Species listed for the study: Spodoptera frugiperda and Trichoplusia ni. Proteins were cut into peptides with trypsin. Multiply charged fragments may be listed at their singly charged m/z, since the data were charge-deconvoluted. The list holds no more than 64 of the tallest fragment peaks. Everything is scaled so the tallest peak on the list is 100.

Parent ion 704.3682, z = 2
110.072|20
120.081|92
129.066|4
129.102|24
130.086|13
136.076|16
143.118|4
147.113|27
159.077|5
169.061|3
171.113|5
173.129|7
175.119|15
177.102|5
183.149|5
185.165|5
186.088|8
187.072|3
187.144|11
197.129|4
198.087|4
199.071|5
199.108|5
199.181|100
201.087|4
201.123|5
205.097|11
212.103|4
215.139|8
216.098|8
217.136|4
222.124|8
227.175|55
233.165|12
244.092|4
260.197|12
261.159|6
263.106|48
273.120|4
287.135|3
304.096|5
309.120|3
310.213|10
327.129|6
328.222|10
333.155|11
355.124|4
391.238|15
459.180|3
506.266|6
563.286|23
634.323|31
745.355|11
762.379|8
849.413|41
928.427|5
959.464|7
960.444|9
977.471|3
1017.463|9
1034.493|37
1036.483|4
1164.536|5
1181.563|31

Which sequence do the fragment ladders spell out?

Precursor neutral mass is 1406.722 Da (m/z 704.3682, charge state 2+).

Start at 19.018 (water plus a proton) and follow the y series from the C-terminus:
y1 147.113: +128.095 = K
y2 260.197: +113.084 = L/I
y3 391.238: +131.041 = M
y4 506.266: +115.028 = D
y5 563.286: +57.020 = G
y6 634.323: +71.037 = A
y7 762.379: +128.056 = Q
y8 849.413: +87.034 = S
y9 977.471: +128.058 = Q
y10 1034.493: +57.022 = G
y11 1181.563: +147.070 = F
MH+ exceeds the last y ion by 226.17, corresponding to possibly L/I + L/I

From these steps alone: <gap 226.17>FGQSQAGDMLK. I and L are not distinguished.

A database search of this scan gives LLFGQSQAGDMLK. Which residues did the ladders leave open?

Gap 226.17 -> LL (226.168)
Whole peptide: calculated 1406.723 Da, measured 1406.722.

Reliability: 99%
Assignments: {"120.081": "imm. F", "129.066": "int. AG", "129.102": "y(1)-H2O", "130.086": "y(1)-NH3", "147.113": "y(1)", "177.102": "int. FG-CO", "186.088": "int. GQ", "198.087": "int. QS-H2O", "199.181": "a(2)", "205.097": "int. FG", "216.098": "int. QS", "227.175": "b(2)", "233.165": "int. LF-CO", "244.092": "int. AGD", "260.197": "y(2)", "261.159": "int. LF", "273.120": "int. GQS", "287.135": "int. SQA", "304.096": "int. GDM", "333.155": "int. FGQ", "391.238": "y(3)", "506.266": "y(4)", "563.286": "y(5)", "634.323": "y(6)", "745.355": "y(7)-NH3", "762.379": "y(7)", "849.413": "y(8)", "959.464": "y(9)-H2O", "960.444": "y(9)-NH3", "977.471": "y(9)", "1017.463": "y(10)-NH3", "1034.493": "y(10)", "1164.536": "y(11)-NH3", "1181.563": "y(11)"}